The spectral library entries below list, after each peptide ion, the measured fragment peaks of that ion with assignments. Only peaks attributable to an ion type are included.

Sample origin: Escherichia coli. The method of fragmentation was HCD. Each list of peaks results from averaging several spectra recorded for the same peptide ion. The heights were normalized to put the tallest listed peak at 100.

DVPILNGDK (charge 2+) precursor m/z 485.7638
70.066	59	imm. P
72.081	23	imm. V
84.081	8	imm. K-NH3
86.097	100	imm. L/I
129.102	9	y1-H2O
130.086	5	y1-NH3
147.113	10	y1
169.133	8	internal VP-CO
183.149	40	internal PI-CO
187.108	60	a2
197.128	19	internal VP
199.180	7	internal IL-CO
211.144	15	internal PI
215.103	7	b2
227.175	4	internal IL
319.161	4	y3
378.716	15	y7++
433.203	9	y4
546.288	30	y5
659.371	9	y6
756.427	12	y7
P(correct): 99%

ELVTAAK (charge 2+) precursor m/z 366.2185
102.055	30	a1
129.102	57	y1-H2O
130.086	27	y1-NH3
145.097	8	internal TA-CO
147.113	58	y1
173.092	18	internal TA
185.165	8	internal LV-CO
200.139	12	y2-H2O
201.123	23	y2-NH3
213.160	4	internal LV
215.139	46	a2
218.150	58	y2
225.123	12	b2-H2O
226.119	4	internal TAA-H2O
243.134	7	b2
244.129	9	internal TAA
245.155	5	y5++
271.176	8	y3-H2O
272.159	6	y3-NH3
289.187	45	y3
324.192	5	b3-H2O
343.198	5	internal VTAA
372.224	5	y4-H2O
390.234	100	y4
425.239	5	b4-H2O
471.293	7	y5-H2O
489.304	51	y5
602.383	4	y6
P(correct): 99%

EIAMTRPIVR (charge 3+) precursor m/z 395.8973
84.045	32	imm. E-H2O
86.097	100	imm. L/I
102.055	10	a1
104.053	26	imm. M
112.087	8	imm. R-NH3
158.092	11	y1-NH3
175.091	22	internal AM-CO
175.119	70	y1
203.085	8	internal AM
215.139	56	a2
225.123	8	b2-H2O
243.134	3	b2
257.161	5	y2-NH3
274.187	8	y2
296.160	8	b3-H2O
320.716	5	y5++
371.240	42	y6++
389.196	3	internal MTR
427.755	4	y7-H2O++
436.760	42	y7++
460.233	6	internal AMTR
472.279	92	y8++
484.323	35	y4
528.821	4	y9++
623.398	4	y5-NH3
724.446	17	y6-NH3
P(correct): 99%